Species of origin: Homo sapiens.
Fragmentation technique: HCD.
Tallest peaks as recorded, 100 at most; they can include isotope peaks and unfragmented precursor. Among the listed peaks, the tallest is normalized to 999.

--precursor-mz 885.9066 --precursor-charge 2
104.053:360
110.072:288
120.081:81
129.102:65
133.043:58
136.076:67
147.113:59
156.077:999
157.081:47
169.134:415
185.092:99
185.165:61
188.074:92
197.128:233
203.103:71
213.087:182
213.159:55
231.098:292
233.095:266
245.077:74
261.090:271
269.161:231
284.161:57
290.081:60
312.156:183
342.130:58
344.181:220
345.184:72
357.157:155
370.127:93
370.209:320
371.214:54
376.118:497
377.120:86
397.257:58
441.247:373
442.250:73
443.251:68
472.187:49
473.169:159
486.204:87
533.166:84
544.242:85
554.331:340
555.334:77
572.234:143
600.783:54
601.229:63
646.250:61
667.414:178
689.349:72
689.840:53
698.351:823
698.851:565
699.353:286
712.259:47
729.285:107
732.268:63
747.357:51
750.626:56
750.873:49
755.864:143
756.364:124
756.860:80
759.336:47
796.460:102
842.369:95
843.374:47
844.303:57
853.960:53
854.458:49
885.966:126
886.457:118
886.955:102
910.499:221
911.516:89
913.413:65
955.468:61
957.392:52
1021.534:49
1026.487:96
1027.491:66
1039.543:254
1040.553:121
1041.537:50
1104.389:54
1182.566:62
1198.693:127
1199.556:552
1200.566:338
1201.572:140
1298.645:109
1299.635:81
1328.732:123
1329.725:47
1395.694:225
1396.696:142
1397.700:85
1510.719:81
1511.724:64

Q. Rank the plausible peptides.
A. MEDPVC[Carbamidomethyl]ENEILATLH [0.99]

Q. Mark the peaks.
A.
156.077,y1
269.161,y2
370.209,y3
441.247,y4
554.331,y5
667.414,y6
796.460,y7
910.499,y8
1039.543,y9
1298.645,y11
1395.694,y12
698.351,y12++
1510.719,y13
755.864,y13++
261.090,b2
376.118,b3
473.169,b4
572.234,b5
732.268,b6
1104.389,b9
1021.534,y9-H2O
689.349,y12-H2O++
689.840,y12-NH3++
747.357,y13-NH3++
233.095,a2
544.242,a5
169.134,internal PV-CO
185.092,internal DP-CO
197.128,internal PV
213.087,internal DP
245.077,internal ED
290.081,internal C[Carbamidomethyl]E
312.156,internal DPV
342.130,internal EDP
357.157,internal PVC[Carbamidomethyl]
472.187,internal DPVC[Carbamidomethyl]
486.204,internal PVC[Carbamidomethyl]E
533.166,internal C[Carbamidomethyl]ENE
729.285,internal PVC[Carbamidomethyl]ENE
104.053,Imm-M
110.072,Imm-H
133.043,Imm-C(cam)
157.081,y1 13C
371.214,y3 13C
377.120,b3 13C
442.250,y4 13C
555.334,y5 13C
698.851,y12++ 13C
699.353,y12++ 13C2
756.364,y13++ 13C
756.860,y13++ 13C2
1040.553,y9 13C
1396.696,y12 13C
1397.700,y12 13C2
1511.724,y13 13C

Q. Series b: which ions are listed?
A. b2, b3, b4, b5, b6 and b9.

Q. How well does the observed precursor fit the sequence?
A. Compared with the calculated m/z (885.9055), the error amounts to +1.3 ppm.